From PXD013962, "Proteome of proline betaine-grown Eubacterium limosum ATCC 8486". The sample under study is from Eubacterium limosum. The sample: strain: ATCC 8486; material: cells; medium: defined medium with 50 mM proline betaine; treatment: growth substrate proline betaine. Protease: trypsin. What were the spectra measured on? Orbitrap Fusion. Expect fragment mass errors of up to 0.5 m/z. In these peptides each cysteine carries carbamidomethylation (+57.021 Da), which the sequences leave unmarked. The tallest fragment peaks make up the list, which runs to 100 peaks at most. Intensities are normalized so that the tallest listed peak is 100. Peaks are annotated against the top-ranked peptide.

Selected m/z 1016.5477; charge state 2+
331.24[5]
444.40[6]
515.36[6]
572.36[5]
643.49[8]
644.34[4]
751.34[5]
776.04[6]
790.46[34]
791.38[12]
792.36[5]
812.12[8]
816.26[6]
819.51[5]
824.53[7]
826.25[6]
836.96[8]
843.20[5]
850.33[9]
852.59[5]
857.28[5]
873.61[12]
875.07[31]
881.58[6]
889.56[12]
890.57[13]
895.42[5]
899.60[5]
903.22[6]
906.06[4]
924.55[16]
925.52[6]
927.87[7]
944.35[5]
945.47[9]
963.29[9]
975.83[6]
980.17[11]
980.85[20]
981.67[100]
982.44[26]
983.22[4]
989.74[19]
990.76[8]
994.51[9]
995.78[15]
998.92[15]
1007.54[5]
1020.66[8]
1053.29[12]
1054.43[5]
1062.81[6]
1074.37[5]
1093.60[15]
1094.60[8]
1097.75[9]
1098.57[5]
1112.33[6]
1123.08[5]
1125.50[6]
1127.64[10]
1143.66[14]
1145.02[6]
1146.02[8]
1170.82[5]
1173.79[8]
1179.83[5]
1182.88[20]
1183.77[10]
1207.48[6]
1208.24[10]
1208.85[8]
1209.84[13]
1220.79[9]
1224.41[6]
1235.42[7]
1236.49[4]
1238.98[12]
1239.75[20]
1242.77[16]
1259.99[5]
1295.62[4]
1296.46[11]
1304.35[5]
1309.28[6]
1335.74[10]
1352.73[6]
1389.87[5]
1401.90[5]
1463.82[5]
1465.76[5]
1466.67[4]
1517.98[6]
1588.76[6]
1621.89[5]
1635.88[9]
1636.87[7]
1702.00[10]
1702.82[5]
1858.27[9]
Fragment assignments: y3 +GVR (331.24), y4 +L (444.40), y5 +A (515.36), y6 +Q (643.49), y7 +F (790.46), y8 +V (889.56), y9 +M (1020.66), y11 +SI (1220.79), y12 +D (1335.74), y13 +Q (1463.82), y15 +GD (1635.88), y16++ +I (875.07), y17++ +V (924.55), b9 (899.60), b11 +IM (1143.66), b12 +V (1242.77), b13 +F (1389.87), b14 +Q (1517.98), b15 +A (1588.76), b16 +L (1702.00), b18 +GV (1858.27), b9-H2O (881.58), b10-H2O (994.51), b11-H2O (1125.50), y7 13C (791.38), y15 13C (1636.87), b16 13C (1702.82)
Leading candidate: LAVIGDQDSIMVFQALGVR
Confidence in the match: 99%
Mods: none
Calculated mass: 2031.0823 Da
Matched intensity: 29%
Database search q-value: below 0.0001
Protein match: V-type ATP synthase subunit F (B2M23_17665, A0AAC9QXC4)
Residues: 7-25
Residues the ladder does not order: L1-A2, G5-D6, G17-V18